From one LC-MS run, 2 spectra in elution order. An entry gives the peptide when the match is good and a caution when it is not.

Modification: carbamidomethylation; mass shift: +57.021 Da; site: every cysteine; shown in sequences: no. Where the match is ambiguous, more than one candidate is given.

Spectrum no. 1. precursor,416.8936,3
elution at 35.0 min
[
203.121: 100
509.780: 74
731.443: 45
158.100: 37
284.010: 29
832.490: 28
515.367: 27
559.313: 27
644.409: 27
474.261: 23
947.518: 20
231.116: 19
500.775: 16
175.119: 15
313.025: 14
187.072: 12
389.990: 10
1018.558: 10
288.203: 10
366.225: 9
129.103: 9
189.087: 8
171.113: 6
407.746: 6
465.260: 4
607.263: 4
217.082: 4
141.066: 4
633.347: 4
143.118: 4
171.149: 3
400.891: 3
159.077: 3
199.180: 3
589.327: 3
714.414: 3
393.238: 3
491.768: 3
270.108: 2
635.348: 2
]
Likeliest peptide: MVADTSEVKLR [99%]
Calculated monoisotopic mass: 1247.6544 Da; From protein: Putative nucleotidyltransferase MAB21L1 (MAB21L1, Q13394); Protein's organism: Homo sapiens; Stretches of unproven order: V8-K9
Interpreted peaks:
[
203.121: 100 = a(2)+
509.780: 74 = y(9)++
731.443: 45 = y(6)+
158.100: 37 = none
284.010: 29 = none
832.490: 28 = y(7)+
515.367: 27 = y(4)+
559.313: 27 = y(10)++
644.409: 27 = y(5)+
474.261: 23 = y(8)++
947.518: 20 = y(8)+
231.116: 19 = b(2)+
500.775: 16 = y(9)-H2O++
175.119: 15 = y(1)+
313.025: 14 = none
187.072: 12 = int AD
389.990: 10 = none
1018.558: 10 = y(9)+
288.203: 10 = y(2)+
366.225: 9 = y(6)++
129.103: 9 = none
189.087: 8 = int TS
171.113: 6 = int VA
407.746: 6 = y(7)-H2O++
465.260: 4 = y(8)-H2O++
607.263: 4 = none
217.082: 4 = int DT
141.066: 4 = none
633.347: 4 = none
143.118: 4 = int VA-CO
171.149: 3 = none
400.891: 3 = none
159.077: 3 = int AD-CO
199.180: 3 = none
589.327: 3 = none
714.414: 3 = y(6)-NH3+
393.238: 3 = none
491.768: 3 = none
270.108: 2 = none
635.348: 2 = none
]

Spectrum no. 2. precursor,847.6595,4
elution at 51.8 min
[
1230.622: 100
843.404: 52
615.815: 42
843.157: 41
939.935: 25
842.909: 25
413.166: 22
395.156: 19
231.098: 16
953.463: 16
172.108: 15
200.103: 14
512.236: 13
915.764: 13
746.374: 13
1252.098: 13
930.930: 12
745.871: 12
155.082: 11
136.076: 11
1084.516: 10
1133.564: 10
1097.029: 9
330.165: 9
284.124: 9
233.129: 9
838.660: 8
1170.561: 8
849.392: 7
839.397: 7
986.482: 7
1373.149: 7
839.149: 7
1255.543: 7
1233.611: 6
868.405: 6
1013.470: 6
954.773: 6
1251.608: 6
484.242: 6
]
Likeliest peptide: QATEVLNEYFYSHLSNPYPSEEAKEELAK as its M+1 isotope [60%] / QATEVLNEYFYSHLSN(+0.98)PYPSEEAKEELAK [30%]
From protein: Pre-B-cell leukemia transcription factor 2 (PBX2, P40425); Protein's organism: Homo sapiens
Interpreted peaks under the best match:
[
1230.622: 100 = y(11)+
843.404: 52 = precursor-NH3++++ M+1
615.815: 42 = y(11)++
843.157: 41 = precursor-NH3++++
939.935: 25 = b(16)-H2O++
842.909: 25 = precursor-H2O++++
413.166: 22 = b(4)-NH3+
395.156: 19 = none
231.098: 16 = int TE
953.463: 16 = y(24)+++
172.108: 15 = a(2)+
200.103: 14 = b(2)+
512.236: 13 = b(5)-NH3+
915.764: 13 = y(23)+++
746.374: 13 = y(13)++ M+1
1252.098: 13 = none
930.930: 12 = none
745.871: 12 = y(13)++
155.082: 11 = none
136.076: 11 = imm. Y
1084.516: 10 = none
1133.564: 10 = y(10)+
1097.029: 9 = none
330.165: 9 = int TEV
284.124: 9 = b(3)-NH3+
233.129: 9 = none
838.660: 8 = none
1170.561: 8 = none
849.392: 7 = none
839.397: 7 = b(14)-H2O++
986.482: 7 = y(25)+++
1373.149: 7 = y(23)++
839.149: 7 = none
1255.543: 7 = none
1233.611: 6 = none
868.405: 6 = b(8)-NH3+
1013.470: 6 = none
954.773: 6 = none
1251.608: 6 = y(21)++
484.242: 6 = none
]

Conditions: Species: Homo sapiens. Protein digestion was performed with trypsin. Fragmentation | HCD.